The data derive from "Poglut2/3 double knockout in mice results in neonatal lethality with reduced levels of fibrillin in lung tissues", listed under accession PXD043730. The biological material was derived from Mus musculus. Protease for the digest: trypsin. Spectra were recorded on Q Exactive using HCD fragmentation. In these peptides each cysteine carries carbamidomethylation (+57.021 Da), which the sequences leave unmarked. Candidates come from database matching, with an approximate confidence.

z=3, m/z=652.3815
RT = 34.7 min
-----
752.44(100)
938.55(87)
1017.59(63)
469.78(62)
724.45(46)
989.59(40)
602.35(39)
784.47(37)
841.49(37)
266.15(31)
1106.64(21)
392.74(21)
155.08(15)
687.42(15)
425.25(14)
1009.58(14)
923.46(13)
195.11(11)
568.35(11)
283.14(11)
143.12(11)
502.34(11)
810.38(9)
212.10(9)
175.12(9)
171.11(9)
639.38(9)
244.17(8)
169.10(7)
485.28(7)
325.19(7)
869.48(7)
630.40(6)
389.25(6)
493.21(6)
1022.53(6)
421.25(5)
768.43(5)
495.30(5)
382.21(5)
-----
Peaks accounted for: 175.12 y1 +R, 389.25 y3 +TL, 502.34 y4 +L, 630.40 y5 +Q, 687.42 y6 +G, 784.47 y7 +P, 392.74 y7^2+, 841.49 y8 +G, 421.25 y8^2+, 938.55 y9 +P, 469.78 y9^2+, 1009.58 y10 +A, 1106.64 y11 +P, 602.35 y12^2+ +P, 485.28 b4, 752.44 b7 +PAV, 425.25 b8^2+ +P, 1017.59 b10 +PA, 724.45 a7, 989.59 a10, 143.12 internal-AV-28, 155.08 internal-PG, 169.10 internal-PA, 171.11 internal-AV, 195.11 internal-PP, 212.10 internal-GPG, 266.15 internal-PPA, 283.14 internal-PGQ
Likeliest peptide: LQSRPAVPPAPGPGQLTLR
Confidence: 99%
Lower-ranked matches: none close
Mods: none
Monoisotopic mass: 1954.1112 Da
Precursor error: +5.8 ppm
Bond coverage: 12 of 18
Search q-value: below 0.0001
Neutral mass: 1954.123 Da
Stretches of unproven order: L1-R4, P5-V7, T17-L18